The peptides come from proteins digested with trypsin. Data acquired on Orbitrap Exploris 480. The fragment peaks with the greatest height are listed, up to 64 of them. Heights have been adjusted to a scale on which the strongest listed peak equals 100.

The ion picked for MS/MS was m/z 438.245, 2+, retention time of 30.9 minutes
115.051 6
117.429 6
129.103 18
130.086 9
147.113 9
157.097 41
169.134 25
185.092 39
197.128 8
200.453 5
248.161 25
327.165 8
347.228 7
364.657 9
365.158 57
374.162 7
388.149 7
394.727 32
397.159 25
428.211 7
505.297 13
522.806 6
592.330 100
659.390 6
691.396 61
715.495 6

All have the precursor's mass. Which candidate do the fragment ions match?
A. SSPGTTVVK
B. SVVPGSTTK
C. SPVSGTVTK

The answer is C.

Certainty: 0.99
Peaks accounted for:
| m/z | ion |
|---|---|
| 129.103 | y_1-H2O |
| 130.086 | y_1-NH3 |
| 147.113 | y_1 |
| 157.097 | a_2 |
| 169.134 | internal PV-CO |
| 185.092 | b_2 |
| 197.128 | internal PV |
| 248.161 | y_2 |
| 347.228 | y_3 |
| 394.727 | y_8 2+ |
| 428.211 | b_5 |
| 505.297 | y_5 |
| 592.330 | y_6 |
| 691.396 | y_7 |